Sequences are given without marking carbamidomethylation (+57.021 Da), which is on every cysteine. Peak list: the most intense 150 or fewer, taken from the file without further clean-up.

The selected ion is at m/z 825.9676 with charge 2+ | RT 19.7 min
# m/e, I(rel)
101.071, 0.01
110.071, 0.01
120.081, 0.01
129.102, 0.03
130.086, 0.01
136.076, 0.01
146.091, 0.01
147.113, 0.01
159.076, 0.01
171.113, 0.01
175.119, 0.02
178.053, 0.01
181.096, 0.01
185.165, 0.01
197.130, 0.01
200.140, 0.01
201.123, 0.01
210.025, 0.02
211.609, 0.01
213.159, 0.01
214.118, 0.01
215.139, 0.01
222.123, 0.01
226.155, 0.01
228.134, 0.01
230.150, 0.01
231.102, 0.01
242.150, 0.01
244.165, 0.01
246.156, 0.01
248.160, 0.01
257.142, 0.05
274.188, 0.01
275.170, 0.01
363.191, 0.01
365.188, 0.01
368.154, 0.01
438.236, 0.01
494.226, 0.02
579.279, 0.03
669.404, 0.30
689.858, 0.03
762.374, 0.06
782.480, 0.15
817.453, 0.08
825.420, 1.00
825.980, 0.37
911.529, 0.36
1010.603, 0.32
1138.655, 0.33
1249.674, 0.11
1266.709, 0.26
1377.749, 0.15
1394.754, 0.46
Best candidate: KQQQQVELPQGIVR
How sure: 99%
Alternatives: none in contention
Modifications: none | Formula: C71H123N23O22 | Precursor error: -0.4 ppm | Explained intensity: 59% | Cleavages seen: 9 of 13 | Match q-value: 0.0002 | Neutral mass: 1649.921 Da | Order taken from the database: K1-Q2, P9-I12
Peak annotations: y1 = 175.119, y2 = 274.188, y6 = 669.404, y7 = 782.480, y8 = 911.529, y9 = 1010.603, y10 = 1138.655, y11 = 1266.709, y12 = 1394.754, b12 = 1377.749, y11-NH3 = 1249.674, precursor-NH3^2+ = 817.453, internal-GI = 171.113, internal-IV-CO = 185.165, internal-QV-CO = 200.140, internal-IV = 213.159, internal-QV = 228.134, immonium Q = 101.071

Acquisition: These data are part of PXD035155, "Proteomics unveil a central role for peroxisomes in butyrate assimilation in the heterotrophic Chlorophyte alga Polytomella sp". The sample derives from Polytomella sp. SAG 198.80. Enzymatic digestion was performed using trypsin. Data were collected on Q Exactive HF.